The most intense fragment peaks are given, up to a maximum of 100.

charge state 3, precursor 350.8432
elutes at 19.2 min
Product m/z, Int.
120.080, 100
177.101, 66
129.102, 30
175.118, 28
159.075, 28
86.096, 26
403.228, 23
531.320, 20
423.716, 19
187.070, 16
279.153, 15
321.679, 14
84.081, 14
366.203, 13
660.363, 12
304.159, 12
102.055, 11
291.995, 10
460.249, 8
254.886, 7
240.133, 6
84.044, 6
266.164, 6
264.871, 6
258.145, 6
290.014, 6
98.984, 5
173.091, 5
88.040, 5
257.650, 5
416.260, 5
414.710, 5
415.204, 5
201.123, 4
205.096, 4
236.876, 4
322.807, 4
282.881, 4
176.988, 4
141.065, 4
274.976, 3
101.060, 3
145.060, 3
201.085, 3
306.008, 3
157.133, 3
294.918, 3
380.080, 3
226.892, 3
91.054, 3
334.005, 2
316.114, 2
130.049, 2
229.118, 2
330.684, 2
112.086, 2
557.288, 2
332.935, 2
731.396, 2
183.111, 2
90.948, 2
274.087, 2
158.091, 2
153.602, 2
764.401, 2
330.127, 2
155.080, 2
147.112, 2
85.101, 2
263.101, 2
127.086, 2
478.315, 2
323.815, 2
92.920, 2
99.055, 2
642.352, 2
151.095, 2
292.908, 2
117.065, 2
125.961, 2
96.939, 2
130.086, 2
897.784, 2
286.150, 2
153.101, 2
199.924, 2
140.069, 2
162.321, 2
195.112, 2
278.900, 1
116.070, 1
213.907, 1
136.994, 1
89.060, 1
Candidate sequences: {"GFDAEKVER": 0.99}
Mods: none
Molecular formula: C45H71N13O16
Theoretical neutral mass: 1049.5142 Da
Precursor mass error: -6.1 ppm
Explained intensity: 67%
Bond coverage: 7 of 8
Source protein: IPT/TIG domain-containing protein (NITMOv2_1097, A0A0K2G998)
Protein positions: 54-62
Order not fixed by the main ion series: G1-F2
Matched peaks: imm. F 120.080, a2 177.101, y1 175.118, internal DA-CO 159.075, y3 403.228, y4 531.320, y7++ 423.716, internal DA 187.070, y5-H2O++ 321.679, imm. K-NH3 84.081, y6++ 366.203, y5 660.363, y2 304.159, imm. E 102.055, internal EK-H2O 240.133, imm. E-H2O 84.044, y4++ 266.164, internal EK 258.145, internal AE-CO 173.091, imm. D 88.040, y4-NH3++ 257.650, y7-H2O++ 414.710, y7-NH3++ 415.204, internal VE-CO 201.123, b2 205.096, internal AE 201.085, internal DAE 316.114, internal VE 229.118, y5++ 330.684, imm. R-NH3 112.086, y6 731.396, y1-NH3 158.091, internal FD 263.101, y5-H2O 642.352, y2-H2O 286.150

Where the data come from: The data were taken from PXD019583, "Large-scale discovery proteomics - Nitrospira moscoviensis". Organism of origin: Nitrospira moscoviensis. Conditions of this sample: run type: fraction series; strain: M-1; genome: NZ_CP011801.1; material: cells; medium: NOB mineral salts medium with nitrite; setting: membrane bioreactor, steady state; extract: soluble protein fraction, high pH reversed-phase fractionated; fraction: high pH fraction 1. Proteolysis: trypsin. Spectrometer: Q Exactive.